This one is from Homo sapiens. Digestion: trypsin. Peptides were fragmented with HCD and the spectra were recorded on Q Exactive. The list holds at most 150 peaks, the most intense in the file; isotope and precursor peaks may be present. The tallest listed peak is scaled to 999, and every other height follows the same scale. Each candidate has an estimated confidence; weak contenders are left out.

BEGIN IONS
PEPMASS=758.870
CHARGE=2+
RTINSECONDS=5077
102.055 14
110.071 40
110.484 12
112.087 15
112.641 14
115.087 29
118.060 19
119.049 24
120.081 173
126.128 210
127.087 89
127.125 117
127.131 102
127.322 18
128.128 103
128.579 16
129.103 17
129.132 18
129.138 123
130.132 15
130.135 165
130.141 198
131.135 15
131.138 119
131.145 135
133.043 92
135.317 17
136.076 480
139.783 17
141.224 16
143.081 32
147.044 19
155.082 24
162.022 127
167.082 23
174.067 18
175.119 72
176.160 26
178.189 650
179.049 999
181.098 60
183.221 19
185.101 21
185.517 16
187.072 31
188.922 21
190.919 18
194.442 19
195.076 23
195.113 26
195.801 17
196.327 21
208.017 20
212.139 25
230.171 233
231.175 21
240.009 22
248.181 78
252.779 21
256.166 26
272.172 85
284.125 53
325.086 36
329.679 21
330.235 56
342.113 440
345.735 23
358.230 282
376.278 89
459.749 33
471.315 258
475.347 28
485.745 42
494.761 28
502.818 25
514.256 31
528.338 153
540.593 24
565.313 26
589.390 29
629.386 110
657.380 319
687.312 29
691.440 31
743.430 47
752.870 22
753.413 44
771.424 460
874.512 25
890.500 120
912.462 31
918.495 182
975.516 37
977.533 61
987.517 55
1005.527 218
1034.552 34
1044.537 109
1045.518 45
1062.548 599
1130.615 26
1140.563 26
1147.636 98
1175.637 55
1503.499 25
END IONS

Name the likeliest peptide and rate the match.
(tmt)-QLGENFSGIYC(cam) (almost certain)

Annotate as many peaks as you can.
m/z 179.049: y(1)
m/z 342.113: y(2)
m/z 358.230: b(1)
m/z 471.315: b(2)
m/z 528.338: b(3)
m/z 657.380: b(4)
m/z 771.424: b(5)
m/z 918.495: b(6)
m/z 1005.527: b(7)
m/z 1062.548: b(8)
m/z 1175.637: b(9)
m/z 753.413: b(5)-H2O
m/z 987.517: b(7)-H2O
m/z 1044.537: b(8)-H2O
m/z 1045.518: b(8)-NH3
m/z 330.235: a(1)
m/z 629.386: a(4)
m/z 743.430: a(5)
m/z 890.500: a(6)
m/z 977.533: a(7)
m/z 1034.552: a(8)
m/z 1147.636: a(9)
m/z 187.072: int GE
m/z 102.055: immonium E
m/z 120.081: immonium F
m/z 133.043: immonium C(cam)
m/z 136.076: immonium Y
m/z 230.171: intact tag
m/z 126.128: tag reporter
m/z 127.125: tag reporter
m/z 127.131: tag reporter
m/z 128.128: tag reporter
m/z 129.132: tag reporter
m/z 129.138: tag reporter
m/z 130.132: tag reporter
m/z 130.135: tag reporter
m/z 130.141: tag reporter
m/z 131.135: tag reporter
m/z 131.138: tag reporter
m/z 131.145: tag reporter
m/z 231.175: intact tag isotope

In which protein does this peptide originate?
Acylamino-acid-releasing enzyme (APEH, P13798), residues 351 to 361.

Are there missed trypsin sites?
There are none.

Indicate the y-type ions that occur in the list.
y1 and y2.